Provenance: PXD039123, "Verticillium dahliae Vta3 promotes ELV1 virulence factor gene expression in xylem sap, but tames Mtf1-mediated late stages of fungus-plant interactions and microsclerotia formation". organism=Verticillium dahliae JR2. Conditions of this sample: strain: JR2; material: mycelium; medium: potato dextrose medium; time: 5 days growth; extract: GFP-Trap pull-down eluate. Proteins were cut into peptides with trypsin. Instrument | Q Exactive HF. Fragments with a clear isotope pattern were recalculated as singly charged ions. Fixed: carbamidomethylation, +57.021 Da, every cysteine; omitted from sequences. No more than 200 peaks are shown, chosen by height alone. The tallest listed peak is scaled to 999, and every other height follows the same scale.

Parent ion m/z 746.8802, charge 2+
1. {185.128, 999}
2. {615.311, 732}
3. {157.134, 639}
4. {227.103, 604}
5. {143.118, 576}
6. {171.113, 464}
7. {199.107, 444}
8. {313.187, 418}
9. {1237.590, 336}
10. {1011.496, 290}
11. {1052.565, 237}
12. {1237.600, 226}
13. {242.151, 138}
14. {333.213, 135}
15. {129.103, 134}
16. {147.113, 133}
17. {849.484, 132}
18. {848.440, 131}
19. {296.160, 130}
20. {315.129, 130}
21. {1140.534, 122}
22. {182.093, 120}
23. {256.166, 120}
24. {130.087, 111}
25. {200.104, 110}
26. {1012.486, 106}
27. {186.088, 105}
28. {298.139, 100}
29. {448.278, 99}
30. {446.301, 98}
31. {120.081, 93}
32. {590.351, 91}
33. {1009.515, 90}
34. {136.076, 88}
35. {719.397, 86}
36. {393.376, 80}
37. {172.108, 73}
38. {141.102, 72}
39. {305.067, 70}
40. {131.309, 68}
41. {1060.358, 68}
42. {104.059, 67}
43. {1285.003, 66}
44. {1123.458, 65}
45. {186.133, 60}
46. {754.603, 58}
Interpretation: ALAPEYEEAATSLK
Confidence: 0.99
Mods: none; Calculated monoisotopic mass: 1491.7457 Da; Backbone bonds with an ion: 9 of 13; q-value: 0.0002; Neutral mass: 1491.746 Da; Residues whose order the peaks leave open: A1-L2, T11-L13
Ions assigned: y1-18 at 129.10, y1-17 at 130.09, immonium Y at 136.08, y1 at 147.11, a2 at 157.13, b2 at 185.13, b2 iso1 at 186.13, b3 at 256.17, APE internal at 298.14, y4 at 448.28, y6 at 590.35, y7 at 719.40, y8 at 848.44, y9 at 1011.50, y10 at 1140.53, y11 at 1237.59